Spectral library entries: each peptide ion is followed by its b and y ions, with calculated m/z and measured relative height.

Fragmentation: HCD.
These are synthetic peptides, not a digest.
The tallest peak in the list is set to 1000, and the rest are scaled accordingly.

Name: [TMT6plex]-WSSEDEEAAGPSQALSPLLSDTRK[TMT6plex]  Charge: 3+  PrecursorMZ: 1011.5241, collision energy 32
266.692 20 [y2++]; 317.216 1000 [y3++]
374.729 30 [y4++]; 376.276 120 [y1+]
416.250 210 [b1+]; 418.245 60 [y5++]
474.787 50 [y6++]; 503.282 80 [b2+]
579.856 380 [y8++]; 590.314 40 [b3+]
623.372 240 [y9++]; 633.424 220 [y3+]
679.914 130 [y10++]; 715.432 90 [y11++]
719.356 100 [b4+]; 748.451 20 [y4+]
779.462 40 [y12++]; 834.383 270 [b5+]
835.484 50 [y5+]; 871.504 190 [y14++]
900.015 260 [y15++]; 935.533 120 [y16++]
948.568 50 [y6+]; 963.426 110 [b6+]
971.052 110 [y17++]; 1035.573 40 [y18++]
1061.652 20 [y7+]; 1092.468 150 [b7+]
1100.095 110 [y19++]; 1157.608 30 [y20++]
1158.704 300 [y8+]; 1163.505 180 [b8+]
1222.129 10 [y21++]; 1234.542 260 [b9+]
1245.736 160 [y9+]; 1265.645 20 [y22++]
1291.564 190 [b10+]; 1309.161 40 [y23++]
1358.820 80 [y10+]; 1429.858 60 [y11+]
1475.649 10 [b12+]

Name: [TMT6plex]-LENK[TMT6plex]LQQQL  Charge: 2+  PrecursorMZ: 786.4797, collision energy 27
260.160 30 [y2+]; 343.254 140 [b1+]
388.219 50 [y3+]; 472.297 240 [b2+]
516.278 60 [y4+]; 528.845 80 [b5++]
586.340 40 [b3+]; 592.874 220 [b6++]
629.362 50 [y5+]; 656.903 550 [b7++]
720.932 1000 [b8++]; 943.598 60 [b4+]
986.620 60 [y6+]; 1056.682 100 [b5+]
1100.662 100 [y7+]; 1184.740 110 [b6+]
1229.705 70 [y8+]

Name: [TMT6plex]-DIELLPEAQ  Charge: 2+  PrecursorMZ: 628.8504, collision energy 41
147.076 220 [y1+]; 218.114 140 [y2+]
345.197 170 [b1+]; 444.209 60 [y4+]
458.281 140 [b2+]; 587.324 1000 [b3+]
700.408 750 [b4+]; 813.492 260 [b5+]
910.545 10 [b6+]; 1039.587 20 [b7+]

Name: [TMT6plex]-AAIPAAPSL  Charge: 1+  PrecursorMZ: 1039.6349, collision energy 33
219.134 10 [y2+]; 301.207 100 [b1+]
316.187 230 [y3+]; 372.244 680 [b2+]
387.224 50 [y4+]; 485.328 1000 [b3+]
555.314 110 [y6+]; 582.381 40 [b4+]
653.418 270 [b5+]; 668.398 10 [y7+]
724.456 300 [b6+]; 908.540 10 [b8+]

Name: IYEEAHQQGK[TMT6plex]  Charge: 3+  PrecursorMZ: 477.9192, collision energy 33
277.155 90 [b2+]; 345.211 30 [y4++]
376.276 90 [y1+]; 413.740 430 [y5++]
433.297 390 [y2+]; 449.259 230 [y6++]
513.780 220 [y7++]; 561.356 430 [y3+]
578.301 730 [y8++]; 659.833 1000 [y9++]
689.414 400 [y4+]; 826.473 60 [y5+]

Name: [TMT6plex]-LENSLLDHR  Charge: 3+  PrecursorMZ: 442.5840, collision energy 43
156.593 30 [y2++]; 175.119 350 [y1+]
312.178 1000 [y2+]; 343.254 350 [b1+]
427.205 70 [y3+]; 472.297 440 [b2+]
540.289 90 [y4+]; 586.340 350 [b3+]
653.373 20 [y5+]; 673.372 150 [b4+]

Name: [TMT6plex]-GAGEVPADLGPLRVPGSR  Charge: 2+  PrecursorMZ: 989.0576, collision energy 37
175.119 290 [y1+]; 287.192 130 [b1+]
358.229 150 [b2+]; 415.250 90 [b3+]
416.225 290 [y4+]; 515.294 120 [y5+]
526.322 410 [y10++]; 544.293 1000 [b4+]
643.361 660 [b5+]; 667.881 100 [y13++]
671.395 270 [y6+]; 717.415 180 [y14++]
731.914 110 [b13++]; 784.479 100 [y7+]
810.447 60 [y16++]; 811.451 50 [b7+]
858.486 50 [b16++]; 902.002 110 [b17++]
926.478 990 [b8+]; 938.553 50 [y9+]
1039.562 90 [b9+]; 1051.637 650 [y10+]
1096.584 110 [b10+]; 1193.636 60 [b11+]
1334.754 110 [y13+]; 1462.822 60 [b13+]

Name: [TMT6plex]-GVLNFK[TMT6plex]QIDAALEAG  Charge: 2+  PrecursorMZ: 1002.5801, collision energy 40
147.076 10 [y2+]; 287.192 170 [b1+]
386.260 250 [b2+]; 499.344 120 [b3+]
613.387 170 [b4+]; 623.390 230 [b7++]
679.932 90 [b8++]; 737.445 1000 [b9++]
760.456 90 [b5+]; 772.964 310 [b10++]
808.482 210 [b11++]; 865.024 30 [b12++]
929.546 20 [b13++]; 1245.772 30 [b7+]
1473.883 20 [b9+]

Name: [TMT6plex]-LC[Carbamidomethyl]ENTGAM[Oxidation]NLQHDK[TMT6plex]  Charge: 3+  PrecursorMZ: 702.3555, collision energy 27
314.684 700 [y3++]; 343.254 100 [b1+]
376.276 456 [y1+]; 378.714 100 [y4++]
435.256 178 [y5++]; 491.303 622 [y2+]
492.277 200 [y6++]; 503.285 44 [b2+]
565.795 122 [y7++]; 628.362 1000 [y3+]
629.824 67 [y9++]; 632.328 89 [b3+]
680.348 122 [y10++]; 737.370 78 [y11++]
746.370 133 [b4+]; 756.420 456 [y4+]
807.882 156 [b12++]; 847.418 122 [b5+]
865.395 133 [b13++]; 869.504 78 [y5+]
881.906 78 [y13++]; 904.440 144 [b6+]
975.477 456 [b7+]; 983.547 67 [y6+]
1122.512 89 [b8+]; 1236.555 78 [b9+]
1349.639 56 [b10+]; 1477.698 44 [b11+]

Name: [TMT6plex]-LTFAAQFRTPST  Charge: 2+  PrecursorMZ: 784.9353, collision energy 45
120.066 40 [y1+]; 207.098 130 [y2+]
304.150 330 [y3+]; 343.254 960 [b1+]
405.198 70 [y4+]; 444.302 670 [b2+]
561.299 80 [y5+]; 563.288 20 [y10++]
582.840 60 [b8++]; 591.370 680 [b3+]
662.407 1000 [b4+]; 708.367 40 [y6+]
733.445 540 [b5+]; 836.426 20 [y7+]
861.503 280 [b6+]; 907.463 50 [y8+]
978.500 50 [y9+]; 1008.572 80 [b7+]
1125.569 80 [y10+]; 1226.616 50 [y11+]

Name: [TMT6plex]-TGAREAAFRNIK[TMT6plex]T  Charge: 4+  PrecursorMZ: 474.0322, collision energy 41
120.066 200 [y1+]; 308.192 714 [b4++]
331.218 257 [b1+]; 372.714 229 [b5++]
388.239 743 [b2+]; 397.226 428 [b9+++]
408.232 257 [b6++]; 430.779 86 [y5++]
435.240 229 [b10+++]; 443.751 943 [b7++]
459.276 743 [b3+]; 472.935 86 [b11+++]
477.323 1000 [y2+]; 478.951 114 [y10+++]
504.314 200 [y6++]; 517.285 428 [b8++]
521.637 114 [y12+++]; 539.832 371 [y7++]
575.351 428 [y8++]; 590.407 143 [y3+]
595.336 57 [b9++]; 639.872 286 [y9++]
704.450 171 [y4+]; 708.899 171 [b11++]
717.923 29 [y10++]

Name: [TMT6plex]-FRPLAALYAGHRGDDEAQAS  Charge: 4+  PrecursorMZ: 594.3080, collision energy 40
106.050 260 [y1+]; 177.087 250 [y2+]
267.173 60 [b2++]; 372.242 40 [b4++]
377.239 40 [b1+]; 407.760 40 [b5++]
443.279 210 [b6++]; 499.821 320 [b7++]
528.310 100 [b12+++]; 533.340 50 [b2+]
581.353 280 [b8++]; 585.660 200 [b14+++]
616.871 110 [b9++]; 624.002 1000 [b15+++]
645.382 120 [b10++]; 667.016 440 [b16+++]
690.695 140 [b17+++]; 713.911 70 [b11++]
733.382 50 [b18+++]; 885.551 80 [b6+]
935.500 200 [b15++]; 998.635 80 [b7+]
1000.021 160 [b16++]; 1035.540 50 [b17++]
1289.757 30 [b10+]

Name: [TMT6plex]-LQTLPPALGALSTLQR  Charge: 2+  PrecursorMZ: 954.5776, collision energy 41
175.119 240 [y1+]; 303.178 50 [y2+]
343.254 610 [b1+]; 416.262 80 [y3+]
471.313 910 [b2+]; 517.309 50 [y4+]
563.833 10 [y11++]; 572.361 1000 [b3+]
604.341 70 [y5+]; 612.359 60 [y12++]
685.445 530 [b4+]; 717.425 50 [y6+]
782.497 30 [b5+]; 788.462 40 [y7+]
845.484 120 [y8+]; 950.587 60 [b7+]
958.568 70 [y9+]; 1029.605 60 [y10+]
1063.671 10 [b8+]; 1120.693 20 [b9+]
1126.658 200 [y11+]; 1191.730 20 [b10+]
1223.711 760 [y12+]; 1336.795 90 [y13+]
1437.842 80 [y14+]; 1565.901 40 [y15+]

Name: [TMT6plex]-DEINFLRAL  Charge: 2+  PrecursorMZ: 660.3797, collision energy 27
203.139 120 [y2+]; 345.197 370 [b1+]
359.240 60 [y3+]; 472.324 60 [y4+]
474.240 320 [b2+]; 559.314 1000 [b7++]
594.832 450 [b8++]; 619.393 60 [y5+]
733.436 120 [y6+]; 846.520 190 [y7+]
848.435 160 [b5+]; 961.519 120 [b6+]
975.562 240 [y8+]